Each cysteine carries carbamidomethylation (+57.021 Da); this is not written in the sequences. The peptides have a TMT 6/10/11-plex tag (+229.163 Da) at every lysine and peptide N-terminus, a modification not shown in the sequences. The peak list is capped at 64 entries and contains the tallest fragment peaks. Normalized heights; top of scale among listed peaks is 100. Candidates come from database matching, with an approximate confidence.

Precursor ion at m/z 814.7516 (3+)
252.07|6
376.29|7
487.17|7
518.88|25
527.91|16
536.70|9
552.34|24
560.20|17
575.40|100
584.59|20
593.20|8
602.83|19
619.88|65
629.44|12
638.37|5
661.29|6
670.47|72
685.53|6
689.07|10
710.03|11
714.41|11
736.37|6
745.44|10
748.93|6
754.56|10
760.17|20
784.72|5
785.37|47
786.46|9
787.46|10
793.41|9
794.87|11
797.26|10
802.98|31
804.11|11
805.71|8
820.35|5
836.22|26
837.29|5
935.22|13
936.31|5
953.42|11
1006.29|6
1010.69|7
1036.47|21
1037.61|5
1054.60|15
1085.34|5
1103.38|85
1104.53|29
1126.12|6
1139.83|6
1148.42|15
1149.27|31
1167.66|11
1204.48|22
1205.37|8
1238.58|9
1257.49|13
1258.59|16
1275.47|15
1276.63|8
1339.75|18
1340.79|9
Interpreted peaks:
  560.20 y4
  689.07 y5
  836.22 y6
  935.22 y7
  1006.29 y8
  1103.38 y9
  552.34 y9^2
  1204.48 y10
  602.83 y10^2
  1275.47 y11
  638.37 y11^2
  714.41 b4
  785.37 b5
  953.42 b7
  1054.60 b8
  527.91 b8^2
  1167.66 b9
  1238.58 b10
  619.88 b10^2
  1339.75 b11
  670.47 b11^2
  754.56 b13^2
  1010.69 b17^2
  1148.42 b19^2
  1085.34 y9-H2O
  1257.49 y11-H2O
  629.44 y11-H2O^2
  736.37 y13-H2O^2
  820.35 y15-H2O^2
  1036.47 b8-H2O
  661.29 b11-H2O^2
  710.03 b12-H2O^2
  794.87 b14-H2O^2
  745.44 y13^2 or b13-H2O^2
  786.46 b5 M+1
  837.29 y6 M+1
  936.31 y7 M+1
  1037.61 b8-H2O M+1
  1104.53 y9 M+1
  1205.37 y10 M+1
  1276.63 y11 M+1
  1340.79 b11 M+1
Putative peptide: IIEEAPATIATPAVFEHM(ox)EQ 99%
Chemical formula: C106[13C]4H173N24[15N]O35S
Error: -0.9 ppm
Explained intensity: 67%
From protein: Acetyl-CoA carboxylase 1 (ACACA, Q13085)
Residues: 387-406
Specificity: one end was not made by the enzyme
Order not shown by the fragments: I1-E4, P6-A7, M18-E19

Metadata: Taxonomy: Homo sapiens. Doxycycline-induced AT1R-APEX cells, biotin-phenol/H2O2 labeling, TCA precipitation, streptavidin enrichment, LysC/trypsin on-bead digestion, SL-TMT labeling and pooling, Sep-Pak C18; Orbitrap Fusion / Fusion Lumos LC-MS/MS. Recorded for this sample: material: cells (streptavidin-enriched proximity-labeled proteins); genotype: doxycycline-inducible AT1R-APEX overexpression; extract: biotin-streptavidin enrichment; method: TMT multiplexed labeling, Orbitrap. The proteins were cleaved with trypsin. Fragmentation by CID. Expect fragment mass errors of up to 0.5 m/z.